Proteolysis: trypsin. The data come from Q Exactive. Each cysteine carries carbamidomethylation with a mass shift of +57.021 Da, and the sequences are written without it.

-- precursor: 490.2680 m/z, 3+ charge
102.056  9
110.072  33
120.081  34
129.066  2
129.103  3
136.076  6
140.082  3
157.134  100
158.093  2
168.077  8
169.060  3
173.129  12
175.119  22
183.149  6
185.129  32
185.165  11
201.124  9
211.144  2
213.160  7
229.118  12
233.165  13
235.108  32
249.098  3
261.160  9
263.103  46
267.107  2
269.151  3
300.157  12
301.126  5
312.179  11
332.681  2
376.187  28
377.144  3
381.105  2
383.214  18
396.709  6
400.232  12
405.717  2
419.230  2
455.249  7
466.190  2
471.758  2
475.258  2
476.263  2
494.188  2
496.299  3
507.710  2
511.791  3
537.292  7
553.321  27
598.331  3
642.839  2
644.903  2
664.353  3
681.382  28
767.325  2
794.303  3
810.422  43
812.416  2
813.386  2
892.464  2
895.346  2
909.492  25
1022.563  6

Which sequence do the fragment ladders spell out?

The precursor appears at m/z 490.2680 with charge 3+; its neutral mass is 1467.782 Da.

The y series goes from the C-terminus, and its starting value is water plus a proton (19.018):
y1 175.119: +156.101 = R
y2 312.179: +137.060 = H
y3 383.214: +71.035 = A
y4 496.299: +113.085 = L/I
y5 553.321: +57.022 = G
y6 681.382: +128.061 = Q
y7 810.422: +129.040 = E
y8 909.492: +99.070 = V
From the last y ion up to MH+: 559.30 = residues left unassigned

Here is the b series, read from the N-terminus and starting from a proton (1.007):
b2 185.129: +184.122 = possibly A + L/I
b3 300.157: +115.028 = D

Given the precursor mass, the b ion at 300.157 and the y ion at 909.492 break bonds that are 260.15 apart: possibly F + L/I

So far the sequence reads {184.122}D{260.15}VEQGLAHR, with masses in place of the unread parts. L = Leu or Ile.

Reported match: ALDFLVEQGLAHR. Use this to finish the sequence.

Gap 184.122 -> AL (184.121)
Gap 260.15 -> FL (260.152)
Total: 1467.783 Da calculated, 1467.782 Da from the precursor.

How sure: firm, 99%
Peaks accounted for: a2 = 157.134 | int(DF) = 263.103 | y7 = 810.422 | imm F = 120.081 | imm H = 110.072 | int(DF-CO) = 235.108 | b2 = 185.129 | int(LDF) = 376.187 | y6 = 681.382 | y5 = 553.321 | y8 = 909.492 | y1 = 175.119 | y3 = 383.214 | int(FL-CO) = 233.165 | b3 = 300.157 | int(LD) = 229.118 | y2 = 312.179 | int(LV-CO) = 185.165 | int(FL) = 261.160 | int(LD-CO) = 201.124 | imm E = 102.056 | int(LV) = 213.160 | y8^2+ = 455.249 | y7-H2O^2+ = 396.709 | y4 = 496.299 | y9^2+ = 511.791 | y6-NH3 = 664.353 | y6-NH3^2+ = 332.681 | y1-NH3 = 158.093 | y7^2+ = 405.717 | y8-NH3 = 892.464 | y11^2+ = 642.839 | int(DFLV) = 475.258